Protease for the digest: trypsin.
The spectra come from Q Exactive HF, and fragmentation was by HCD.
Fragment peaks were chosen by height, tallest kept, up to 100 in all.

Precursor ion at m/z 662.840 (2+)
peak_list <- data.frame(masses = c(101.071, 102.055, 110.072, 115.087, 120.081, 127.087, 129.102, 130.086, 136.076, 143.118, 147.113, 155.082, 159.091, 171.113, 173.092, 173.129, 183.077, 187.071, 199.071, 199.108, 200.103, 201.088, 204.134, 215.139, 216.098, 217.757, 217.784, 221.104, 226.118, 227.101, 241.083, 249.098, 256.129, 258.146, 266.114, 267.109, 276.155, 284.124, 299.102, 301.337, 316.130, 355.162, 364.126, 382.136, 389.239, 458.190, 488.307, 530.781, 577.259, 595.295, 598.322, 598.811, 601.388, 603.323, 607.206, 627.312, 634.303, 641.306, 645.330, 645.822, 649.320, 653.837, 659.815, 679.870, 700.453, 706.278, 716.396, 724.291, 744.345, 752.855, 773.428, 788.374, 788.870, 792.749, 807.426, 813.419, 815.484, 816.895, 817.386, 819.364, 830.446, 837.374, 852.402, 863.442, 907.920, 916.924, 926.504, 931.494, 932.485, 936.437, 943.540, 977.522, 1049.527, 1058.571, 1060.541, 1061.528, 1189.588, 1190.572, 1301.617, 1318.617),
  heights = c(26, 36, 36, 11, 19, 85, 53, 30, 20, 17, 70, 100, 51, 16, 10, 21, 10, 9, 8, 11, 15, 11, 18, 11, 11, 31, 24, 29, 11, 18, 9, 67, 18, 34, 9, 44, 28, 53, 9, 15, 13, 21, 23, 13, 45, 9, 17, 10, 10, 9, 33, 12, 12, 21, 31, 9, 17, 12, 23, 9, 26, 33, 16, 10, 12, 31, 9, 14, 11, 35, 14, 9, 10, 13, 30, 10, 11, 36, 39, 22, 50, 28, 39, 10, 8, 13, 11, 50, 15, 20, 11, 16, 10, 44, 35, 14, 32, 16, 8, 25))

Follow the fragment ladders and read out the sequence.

The precursor at m/z 662.840 with charge 2+ has a neutral mass of 1323.665 Da.

y ladder (C-terminus first), start = water + proton (19.018):
y1 147.113: +128.095 = K
y2 276.155: +129.042 = E
y3 389.239: +113.084 = L/I
y4 488.307: +99.068 = V
y5 601.388: +113.081 = L/I
y6 700.453: +99.065 = V
y7 815.484: +115.031 = D
y8 943.540: +128.056 = Q
y9 1058.571: +115.031 = D
Gap between the last y ion and the whole peptide (MH+): 266.10 = a gap consistent with E + H

b-ion ladder, read starting at the N-terminus, from a single proton (1.007):
b2 267.109: +266.102 = a gap consistent with E + H
b3 382.136: +115.027 = D
b? 724.291: +342.155 = a gap of unknown composition
b? 837.374: +113.083 = L/I
b? 936.437: +99.063 = V
b? 1049.527: +113.090 = L/I
From the last b ion to the whole peptide (MH+, less water): 257.14 = a gap consistent with A + W, or E + K, or R + T

Reading, N- to C-terminus: <266.102>DQDVLVLEK (unresolved stretches are given as masses). Each L may be isoleucine.

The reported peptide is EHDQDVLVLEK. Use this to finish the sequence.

The gap of 266.102 is EH, calculated 266.102.
Whole peptide: calculated 1323.667 Da, measured 1323.665.

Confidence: high
Ion assignments:
immonium Q	101.071
a1	102.055
immonium H	110.072
y1-H2O	129.102
y1-NH3	130.086
y1	147.113
b2-H2O	249.098
y2-H2O	258.146
b2	267.109
y2	276.155
b3-H2O	364.126
b3	382.136
y3	389.239
DQDV internal	458.190
y4	488.307
y10++	598.322
y5	601.388
b5-H2O	607.206
precursor-H2O++	653.837
y6	700.453
b6-H2O	706.278
b6	724.291
y7	815.484
b7-H2O	819.364
b7	837.374
b8	936.437
y8	943.540
b9	1049.527
y9	1058.571